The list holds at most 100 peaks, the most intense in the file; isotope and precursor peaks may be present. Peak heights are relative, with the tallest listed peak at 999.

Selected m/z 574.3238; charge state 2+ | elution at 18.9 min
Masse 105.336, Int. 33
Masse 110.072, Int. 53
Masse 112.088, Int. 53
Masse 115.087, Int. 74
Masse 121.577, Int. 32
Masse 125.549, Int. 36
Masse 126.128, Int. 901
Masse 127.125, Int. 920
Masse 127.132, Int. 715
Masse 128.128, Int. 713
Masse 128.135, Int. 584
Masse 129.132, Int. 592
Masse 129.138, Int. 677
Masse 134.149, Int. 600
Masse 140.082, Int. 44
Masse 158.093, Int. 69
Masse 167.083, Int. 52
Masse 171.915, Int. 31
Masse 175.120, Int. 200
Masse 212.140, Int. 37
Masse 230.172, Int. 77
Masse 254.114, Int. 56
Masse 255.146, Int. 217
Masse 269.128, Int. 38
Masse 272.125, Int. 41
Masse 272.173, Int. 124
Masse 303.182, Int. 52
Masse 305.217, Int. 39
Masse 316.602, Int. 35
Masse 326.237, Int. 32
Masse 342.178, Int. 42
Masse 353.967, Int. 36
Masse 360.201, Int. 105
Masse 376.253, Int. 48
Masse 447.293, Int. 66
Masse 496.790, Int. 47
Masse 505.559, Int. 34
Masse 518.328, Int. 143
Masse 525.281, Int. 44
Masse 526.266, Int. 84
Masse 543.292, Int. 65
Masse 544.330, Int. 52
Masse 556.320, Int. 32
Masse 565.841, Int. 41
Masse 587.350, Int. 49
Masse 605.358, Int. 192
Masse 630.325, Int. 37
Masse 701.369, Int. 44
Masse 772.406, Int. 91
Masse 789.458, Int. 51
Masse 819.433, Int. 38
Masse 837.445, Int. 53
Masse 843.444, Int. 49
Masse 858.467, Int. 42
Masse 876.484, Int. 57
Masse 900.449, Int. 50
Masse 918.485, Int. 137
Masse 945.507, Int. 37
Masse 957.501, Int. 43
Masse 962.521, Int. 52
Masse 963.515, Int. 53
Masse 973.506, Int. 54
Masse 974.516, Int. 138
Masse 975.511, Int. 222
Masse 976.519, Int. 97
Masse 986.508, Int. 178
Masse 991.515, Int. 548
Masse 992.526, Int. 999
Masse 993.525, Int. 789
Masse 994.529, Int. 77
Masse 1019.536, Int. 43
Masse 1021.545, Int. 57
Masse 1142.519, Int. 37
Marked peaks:
tag reporter	127.125
tag reporter	126.128
tag reporter	127.132
tag reporter	128.128
tag reporter	129.138
tag reporter	134.149
tag reporter	129.132
tag reporter	128.135
y2-NH3	255.146
y1	175.120
b4	605.358
b3	518.328
y2	272.173
y8	772.406
y5-NH3	526.266
y1-NH3	158.093
b2	447.293
y5	543.292
b7	876.484
int(SPS-H2O)	254.114
immonium R-NH3	112.088
b6	789.458
b4-H2O	587.350
b1	376.253
y7	701.369
y5-H2O	525.281
y3-NH3	342.178
b7-H2O	858.467
int(SPS)	272.125
intact tag	305.217
y6	630.325
Potential peptides:
1. (tmtpro)-AAASPSSPR: 99%
Formula: C42[13C]7H83N13[15N]2O16
Theoretical neutral mass: 1146.6318 Da
Backbone bonds with an ion: 7 of 8
Source protein: Kinase non-catalytic C-lobe domain-containing protein 1 (Kndc1, Q0KK55)
Taxon: Mus musculus

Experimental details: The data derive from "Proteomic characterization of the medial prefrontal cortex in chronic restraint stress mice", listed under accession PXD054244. The sample was taken from Mus musculus. Sample conditions: material: medial prefrontal cortex. Digestion of the proteins employed trypsin. Data were collected on Orbitrap Fusion Lumos.